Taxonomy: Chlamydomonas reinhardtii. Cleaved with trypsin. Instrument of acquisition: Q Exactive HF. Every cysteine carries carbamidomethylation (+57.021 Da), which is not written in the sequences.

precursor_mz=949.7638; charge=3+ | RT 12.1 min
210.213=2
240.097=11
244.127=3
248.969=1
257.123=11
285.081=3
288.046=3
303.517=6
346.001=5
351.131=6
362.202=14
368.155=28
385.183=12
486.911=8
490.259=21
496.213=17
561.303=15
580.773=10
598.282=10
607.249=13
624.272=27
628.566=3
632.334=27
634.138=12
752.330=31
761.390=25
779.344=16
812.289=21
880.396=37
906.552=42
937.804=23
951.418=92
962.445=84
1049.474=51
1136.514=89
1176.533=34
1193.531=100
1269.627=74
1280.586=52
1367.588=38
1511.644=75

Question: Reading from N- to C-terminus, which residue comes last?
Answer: Lysine (K).

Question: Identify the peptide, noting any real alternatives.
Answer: (-17.03)-QQQQQQQAATAAAGSSSGSSGGSEAAGASGAK
Estimated probability: 99%
Not ruled out: none close

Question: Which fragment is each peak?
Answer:
- y(15), 1193.531
- b(8), 951.418
- y(14), 1136.514
- y(12), 962.445
- y(19), 1511.644
- y(16), 1280.586
- y(13), 1049.474
- y(17), 1367.588
- b(7), 880.396
- y(28)^2, 1176.533
- b(6), 752.330
- b(3), 368.155
- b(5), 624.272
- y(8), 632.334
- y(9), 761.390
- y(6), 490.259
- b(4), 496.213
- y(7), 561.303
- y(4), 362.202
- b(5)-NH3, 607.249
- int. QQQ, 385.183
- b(2), 240.097
- int. QQ, 257.123
- b(3)-NH3, 351.131
- int. AAT, 244.127

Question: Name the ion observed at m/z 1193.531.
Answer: Ion: y(15). m/z: 1193.531. Corresponds to the last 15 residues (GSSGGSEAAGASGAK), charge 1+.